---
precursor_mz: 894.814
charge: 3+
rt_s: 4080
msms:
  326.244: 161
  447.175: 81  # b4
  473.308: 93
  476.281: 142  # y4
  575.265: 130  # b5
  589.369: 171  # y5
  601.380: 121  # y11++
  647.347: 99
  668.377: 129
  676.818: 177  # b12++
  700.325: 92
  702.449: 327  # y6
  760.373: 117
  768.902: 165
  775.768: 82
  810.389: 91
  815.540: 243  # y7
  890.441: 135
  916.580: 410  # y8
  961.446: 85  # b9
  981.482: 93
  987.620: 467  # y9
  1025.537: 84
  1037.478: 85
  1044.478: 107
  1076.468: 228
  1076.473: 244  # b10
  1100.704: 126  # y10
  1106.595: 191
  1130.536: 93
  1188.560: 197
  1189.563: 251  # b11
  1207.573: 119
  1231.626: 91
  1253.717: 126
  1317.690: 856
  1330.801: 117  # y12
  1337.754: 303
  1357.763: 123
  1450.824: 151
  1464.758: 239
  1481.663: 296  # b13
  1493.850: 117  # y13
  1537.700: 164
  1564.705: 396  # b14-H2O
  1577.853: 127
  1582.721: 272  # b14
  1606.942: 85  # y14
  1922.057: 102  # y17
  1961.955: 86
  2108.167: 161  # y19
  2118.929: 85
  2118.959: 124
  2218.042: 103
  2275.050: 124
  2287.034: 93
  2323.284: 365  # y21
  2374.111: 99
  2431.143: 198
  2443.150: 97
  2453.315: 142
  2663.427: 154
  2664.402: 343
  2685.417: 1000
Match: TEESKSVEADLYETLATLLLNSKK
Assignment confidence: very high, 99%
Elemental formula: C117H196N28O43; Calculated monoisotopic mass: 2681.4011 Da; Neutral mass: 2681.420 Da; Order taken from the database: T1-E3, S6-V7, E8-A9, N21-K24
Looks chimeric with: IVLFPNPVENMLYIK, 2+, precursor 895.50. Ions: 326.244 -> b3; 1106.595 -> y9; 1317.690 -> y11; 1464.758 -> y12

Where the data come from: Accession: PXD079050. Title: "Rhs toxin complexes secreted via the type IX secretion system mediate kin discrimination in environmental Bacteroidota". organism=Chryseobacterium nematophagum. Experimental condition: material: culture supernatant (secreted proteins); genotype: wild type; time: overnight culture; extract: TCA precipitation. Digestion enzyme: trypsin. These spectra were measured on timsTOF HT.